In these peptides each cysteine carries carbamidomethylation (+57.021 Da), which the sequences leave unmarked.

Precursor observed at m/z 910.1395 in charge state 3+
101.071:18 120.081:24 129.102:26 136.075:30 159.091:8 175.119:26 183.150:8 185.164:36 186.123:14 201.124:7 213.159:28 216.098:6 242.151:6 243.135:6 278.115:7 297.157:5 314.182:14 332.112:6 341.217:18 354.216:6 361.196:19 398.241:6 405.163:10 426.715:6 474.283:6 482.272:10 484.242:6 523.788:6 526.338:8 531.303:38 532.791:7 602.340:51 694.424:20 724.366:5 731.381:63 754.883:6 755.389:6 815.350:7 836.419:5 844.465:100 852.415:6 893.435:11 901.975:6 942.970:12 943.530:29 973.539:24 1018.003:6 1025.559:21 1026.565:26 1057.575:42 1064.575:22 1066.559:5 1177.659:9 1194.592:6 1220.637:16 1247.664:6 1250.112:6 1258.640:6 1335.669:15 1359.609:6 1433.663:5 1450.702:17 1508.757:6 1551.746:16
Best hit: VLQGKPAPGSELTDDYNVLEAGLWR
ID confidence: confident
Close rivals: none in contention
Precursor mass error: +3.6 ppm; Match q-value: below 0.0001; Order taken from the database: V1-L2, P6-A7, P8-E11
Assigned peaks: Imm-Q = 101.071 | Imm-Y = 136.075 | Imm-W = 159.091 | y1 = 175.119 | a2 = 185.164 | internal GK = 186.123 | b2 = 213.159 | internal LQ = 242.151 | internal EL = 243.135 | internal YN = 278.115 | internal QGK = 314.182 | internal TDD = 332.112 | b3 = 341.217 | internal GKPA = 354.216 | y2 = 361.196 | b4 = 398.241 | y3 = 474.283 | internal PGSEL = 484.242 | b11-H2O^2 = 523.788 | b5 = 526.338 | y4 = 531.303 | b11^2 = 532.791 | y5 = 602.340 | b7 = 694.424 | y6 = 731.381 | b15^2 = 754.883 | b15^2 iso1 = 755.389 | b16^2 = 836.419 | y7 = 844.465 | b17^2 = 893.435 | b18^2 = 942.970 | y8 = 943.530 | y18^2 = 1018.003 | y9 = 1057.575 | b11 = 1064.575 | b12 = 1177.659 | y22^2 = 1194.592 | y10 = 1220.637 | y23-NH3^2 = 1250.112 | y23^2 = 1258.640 | y11 = 1335.669 | y12-NH3 = 1433.663 | y12 = 1450.702 | b15 = 1508.757 | y13 = 1551.746

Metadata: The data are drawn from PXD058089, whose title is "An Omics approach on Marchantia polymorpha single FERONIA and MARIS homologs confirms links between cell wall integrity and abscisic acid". Sampled organism(s): Marchantia polymorpha. Proteolytic enzyme: trypsin. MS2 spectra: HCD, acquired on Q Exactive Plus.